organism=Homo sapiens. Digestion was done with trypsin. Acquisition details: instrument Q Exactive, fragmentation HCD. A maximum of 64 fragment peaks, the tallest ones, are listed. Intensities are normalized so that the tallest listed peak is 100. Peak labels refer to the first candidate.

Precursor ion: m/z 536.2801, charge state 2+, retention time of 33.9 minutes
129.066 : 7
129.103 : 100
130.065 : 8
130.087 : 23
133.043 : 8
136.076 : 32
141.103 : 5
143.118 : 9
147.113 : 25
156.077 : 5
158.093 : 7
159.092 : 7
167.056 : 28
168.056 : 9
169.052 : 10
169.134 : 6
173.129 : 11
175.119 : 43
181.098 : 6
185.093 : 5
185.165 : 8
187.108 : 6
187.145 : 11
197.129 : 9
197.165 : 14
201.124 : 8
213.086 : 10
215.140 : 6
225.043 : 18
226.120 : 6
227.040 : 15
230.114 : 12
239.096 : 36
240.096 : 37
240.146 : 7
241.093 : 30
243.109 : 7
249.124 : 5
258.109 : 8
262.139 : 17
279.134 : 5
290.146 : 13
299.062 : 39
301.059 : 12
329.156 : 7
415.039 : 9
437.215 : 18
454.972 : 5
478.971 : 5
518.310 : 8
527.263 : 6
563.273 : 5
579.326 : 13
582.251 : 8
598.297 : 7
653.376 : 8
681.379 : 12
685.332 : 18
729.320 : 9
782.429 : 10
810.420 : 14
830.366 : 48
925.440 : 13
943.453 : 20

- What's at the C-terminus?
  R, arginine.

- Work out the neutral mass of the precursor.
  1070.546 Da; that is (m/z − 1.00728) times 2.

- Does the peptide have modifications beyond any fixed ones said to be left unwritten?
  No, none.

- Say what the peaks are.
  175.119 (y1 +R), 290.146 (y2 +D), 582.251 (y4 +YE), 729.320 (y5 +F), 830.366 (y6 +T), 943.453 (y7 +I), 158.093 (y1-NH3), 925.440 (y7-H2O), 136.076 (imm(Y))

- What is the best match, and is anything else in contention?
  KITFYEDR
Certainty: 0.99

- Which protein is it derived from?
  Gamma-crystallin A (CRYGA, P11844), residues 3 to 10 (not unique: other genes encoding it, 2).

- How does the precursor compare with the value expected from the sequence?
  +5.6 ppm, based on a calculated m/z of 536.2771.

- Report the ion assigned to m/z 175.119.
  The signal at m/z 175.119 corresponds to y1, namely the last residue (R), charge 1+.

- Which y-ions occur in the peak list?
  y1, y2, y4, y5, y6 and y7.